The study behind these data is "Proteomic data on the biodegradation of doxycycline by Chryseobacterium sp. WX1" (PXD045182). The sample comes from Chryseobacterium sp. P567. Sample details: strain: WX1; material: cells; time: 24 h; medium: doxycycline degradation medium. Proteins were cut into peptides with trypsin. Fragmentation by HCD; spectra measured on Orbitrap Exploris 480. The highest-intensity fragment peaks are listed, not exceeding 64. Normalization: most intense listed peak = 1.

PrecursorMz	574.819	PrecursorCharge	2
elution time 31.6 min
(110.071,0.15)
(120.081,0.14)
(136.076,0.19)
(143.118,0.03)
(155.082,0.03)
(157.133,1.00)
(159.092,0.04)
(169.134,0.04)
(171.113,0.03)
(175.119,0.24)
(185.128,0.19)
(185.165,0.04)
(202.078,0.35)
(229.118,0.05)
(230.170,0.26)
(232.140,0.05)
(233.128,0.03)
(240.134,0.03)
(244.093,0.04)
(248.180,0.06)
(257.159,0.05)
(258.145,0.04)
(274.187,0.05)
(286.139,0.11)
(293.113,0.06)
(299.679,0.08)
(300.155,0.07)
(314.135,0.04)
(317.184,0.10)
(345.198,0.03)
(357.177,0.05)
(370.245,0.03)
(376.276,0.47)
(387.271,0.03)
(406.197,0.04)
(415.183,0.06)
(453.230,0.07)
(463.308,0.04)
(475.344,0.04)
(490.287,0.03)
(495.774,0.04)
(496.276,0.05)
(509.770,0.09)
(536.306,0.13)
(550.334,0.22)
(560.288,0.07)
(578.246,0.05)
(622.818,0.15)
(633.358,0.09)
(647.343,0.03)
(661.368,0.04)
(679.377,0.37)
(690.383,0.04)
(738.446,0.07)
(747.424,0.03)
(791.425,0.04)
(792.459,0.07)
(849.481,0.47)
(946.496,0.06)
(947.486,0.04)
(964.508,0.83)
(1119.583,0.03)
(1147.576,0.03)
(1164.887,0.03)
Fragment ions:
175.119 y1 +R
274.187 y2 +V
387.271 y3 +I
550.334 y4 +Y
679.377 y5 +E
792.459 y6 +I
849.481 y7 +G
964.508 y8 +D
185.128 b2 +AI
300.155 b3 +D
357.177 b4 +G
257.159 y2-NH3
370.245 y3-NH3
661.368 y5-H2O
946.496 y8-H2O
947.486 y8-NH3
157.133 a2
143.118 int(GI-CO)
171.113 int(GI)
229.118 int(ID)
286.139 int(IDG)
293.113 int(EY)
406.197 int(IEY)
415.183 int(DGIE)
136.076 imm. Y
ID: AIDGIEYIVR
Probability: 99%
PTMs: none; Elemental formula: C52H85N13O16; Explained intensity: 58%; Cleavages seen: 8 of 9; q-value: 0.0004; Source protein: Type VI secretion system baseplate subunit TssF (EU348_02690, A0A411DIB3); Location: 607-616; Observed mass: 1147.623 Da; Order not fixed by the main ion series: A1-I2